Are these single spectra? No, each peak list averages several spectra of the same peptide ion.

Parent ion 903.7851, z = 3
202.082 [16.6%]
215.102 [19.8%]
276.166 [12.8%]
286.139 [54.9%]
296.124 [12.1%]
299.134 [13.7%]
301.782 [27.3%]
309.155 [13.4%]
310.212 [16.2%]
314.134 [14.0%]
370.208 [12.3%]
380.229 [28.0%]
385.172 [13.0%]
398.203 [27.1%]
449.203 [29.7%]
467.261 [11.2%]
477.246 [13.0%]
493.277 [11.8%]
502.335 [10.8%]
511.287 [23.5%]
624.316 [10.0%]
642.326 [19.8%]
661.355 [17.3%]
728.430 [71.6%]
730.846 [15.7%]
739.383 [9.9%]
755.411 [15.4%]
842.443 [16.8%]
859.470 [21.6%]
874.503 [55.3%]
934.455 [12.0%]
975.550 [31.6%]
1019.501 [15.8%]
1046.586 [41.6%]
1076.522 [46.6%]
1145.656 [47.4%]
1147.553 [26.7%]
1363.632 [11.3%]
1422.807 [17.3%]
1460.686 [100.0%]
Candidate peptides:
#1 SNPVLMLSPGPGVPSEAGC(+57.02)MPELLTR - 0.99
Formula: C116H193N31O37S3
Monoisotopic mass: 2708.3336 Da
Backbone bonds with an ion: 16 of 25
Source protein: Bifunctional protein TrpGD (trpGD, P00904)
Position in protein: 48-73
Organism: Escherichia coli
Peak labels:
m/z 1460.686: y13
m/z 728.430: y6
m/z 1076.522: y9
m/z 398.203: b4
m/z 1147.553: y10
m/z 511.287: b5
m/z 859.470: y7
m/z 642.326: b6
m/z 842.443: b8
m/z 202.082: b2
m/z 310.212: int PVL
m/z 1019.501: y8
m/z 730.846: y13²⁺
m/z 755.411: b7
m/z 314.134: int PSE
m/z 299.134: b3
m/z 309.155: int PGPG
m/z 385.172: int PSEA
m/z 276.166: y2
m/z 370.208: a4
m/z 296.124: int PSE-H2O
m/z 934.455: y18²⁺
m/z 493.277: b5-H2O
m/z 1363.632: y12
m/z 502.335: y4
m/z 624.316: b6-H2O

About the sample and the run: The sample comes from Escherichia coli. Acquired with HCD fragmentation.